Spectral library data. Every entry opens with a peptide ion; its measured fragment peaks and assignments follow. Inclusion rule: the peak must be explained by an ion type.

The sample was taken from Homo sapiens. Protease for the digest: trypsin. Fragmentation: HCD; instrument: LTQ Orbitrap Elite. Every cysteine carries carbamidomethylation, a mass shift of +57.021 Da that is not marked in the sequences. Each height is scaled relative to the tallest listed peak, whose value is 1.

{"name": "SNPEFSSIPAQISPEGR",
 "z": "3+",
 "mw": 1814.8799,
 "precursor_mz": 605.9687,
 "mz": [120.080, 141.101, 169.097, 175.118, 185.055, 199.107, 202.083, 227.103, 229.620, 232.141, 297.155, 374.170, 384.701, 410.238, 411.147, 428.179, 458.235, 461.203, 469.236, 477.751, 528.250, 545.266, 548.232, 558.217, 575.243, 658.350, 661.318, 731.291, 749.305, 769.384, 786.407, 840.418, 844.382, 845.372, 857.448, 862.384, 954.501, 1241.652],
 "height": [0.07, 0.15, 0.19, 0.08, 0.08, 0.12, 0.27, 0.33, 0.13, 0.20, 0.45, 0.18, 0.07, 0.05, 0.05, 0.10, 0.53, 0.12, 0.09, 0.25, 0.03, 1.00, 0.07, 0.04, 0.05, 0.63, 0.08, 0.05, 0.05, 0.13, 0.34, 0.05, 0.08, 0.04, 0.24, 0.04, 0.55, 0.04],
 "label": ["immonium F", "internal-PA-28", "internal-PA", "y1", "b2-17", "internal-PE-28", "b2", "internal-PE", "y4^2", "y2", "internal-PAQ", "internal-PEF", "y7-18^2", "internal-IPAQ", "b4-17", "b4", "y4", "internal-PEFS", "y9-17^2", "y9^2", "y5-17", "y5", "internal-PEFSS", "b5-17", "b5", "y6", "internal-PEFSSI", "b7-18", "b7", "y7-17", "y7", "y8-17", "b8-18", "b8-17", "y8", "b8", "y9", "y12"]}
Chance of being right: 99%